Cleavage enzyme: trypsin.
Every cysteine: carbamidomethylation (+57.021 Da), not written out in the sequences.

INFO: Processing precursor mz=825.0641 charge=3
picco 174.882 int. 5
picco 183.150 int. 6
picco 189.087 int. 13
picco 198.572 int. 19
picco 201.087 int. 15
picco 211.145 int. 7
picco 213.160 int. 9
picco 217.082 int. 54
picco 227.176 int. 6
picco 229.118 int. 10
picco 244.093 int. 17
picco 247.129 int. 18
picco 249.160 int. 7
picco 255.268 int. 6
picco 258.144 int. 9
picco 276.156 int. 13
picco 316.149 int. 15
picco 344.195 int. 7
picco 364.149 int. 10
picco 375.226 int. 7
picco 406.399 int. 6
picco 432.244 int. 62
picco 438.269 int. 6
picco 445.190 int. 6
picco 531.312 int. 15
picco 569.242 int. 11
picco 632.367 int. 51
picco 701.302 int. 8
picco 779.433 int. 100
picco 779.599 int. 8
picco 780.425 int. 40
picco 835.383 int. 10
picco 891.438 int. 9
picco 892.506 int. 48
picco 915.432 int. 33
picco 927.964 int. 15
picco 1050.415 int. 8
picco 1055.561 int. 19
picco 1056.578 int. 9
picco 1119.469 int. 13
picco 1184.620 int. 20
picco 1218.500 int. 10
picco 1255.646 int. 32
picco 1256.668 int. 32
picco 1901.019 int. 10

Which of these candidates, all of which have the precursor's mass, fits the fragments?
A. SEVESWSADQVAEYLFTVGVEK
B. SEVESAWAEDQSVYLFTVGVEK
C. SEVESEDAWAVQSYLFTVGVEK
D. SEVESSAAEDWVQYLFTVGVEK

Answer: A
Matched b and y ions stand at 14 for A, 11 for B, 11 for C and 12 for D.

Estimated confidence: 0.99
Peak labels:
| m/z | ion |
|---|---|
| 189.087 | a2 |
| 201.087 | AE internal |
| 217.082 | b2 |
| 229.118 | EV internal |
| 244.093 | DQ internal |
| 258.144 | y2-18 |
| 276.156 | y2 |
| 316.149 | b3 |
| 364.149 | AEY internal |
| 375.226 | y3 |
| 432.244 | y4 |
| 445.190 | b4 |
| 531.312 | y5 |
| 632.367 | y6 |
| 779.433 | y7 |
| 892.506 | y8 |
| 1055.561 | y9 |
| 1119.469 | b10 |
| 1184.620 | y10 |
| 1255.646 | y11 |